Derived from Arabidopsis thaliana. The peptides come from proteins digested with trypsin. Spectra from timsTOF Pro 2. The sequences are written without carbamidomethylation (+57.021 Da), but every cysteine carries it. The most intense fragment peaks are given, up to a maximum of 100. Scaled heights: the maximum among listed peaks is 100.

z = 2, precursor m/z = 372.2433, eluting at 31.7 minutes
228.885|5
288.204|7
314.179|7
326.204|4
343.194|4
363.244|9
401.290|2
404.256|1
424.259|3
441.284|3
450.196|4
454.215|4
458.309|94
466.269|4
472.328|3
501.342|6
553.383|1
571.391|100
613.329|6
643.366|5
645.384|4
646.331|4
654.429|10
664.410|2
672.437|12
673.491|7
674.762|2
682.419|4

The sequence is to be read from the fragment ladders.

Charge 2+ and m/z 372.2433 put the neutral mass of the precursor at 742.472 Da.

With water plus a proton (19.018) as the starting point, the y ladder from the C-terminus reads:
y2 288.204: +269.186 = a mass that would fit L/I + R
y3 401.290: +113.086 = L/I
y4 472.328: +71.038 = A
y5 571.391: +99.063 = V
y6 672.437: +101.046 = T
Remaining mass between the last y ion and MH+: 71.04 = A

From these steps alone: ATVAL[269.186]. L = Leu or Ile.

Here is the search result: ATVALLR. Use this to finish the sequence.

The gap of 269.186 is LR, calculated 269.185.
Calculated mass 742.470 Da; observed 742.472 Da.

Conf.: 99%
Identified fragments:
  571.391 y5
  672.437 y6
  654.429 y6-H2O
  363.244 p-H2O^2
  288.204 y2
  343.194 b4
  472.328 y4
  401.290 y3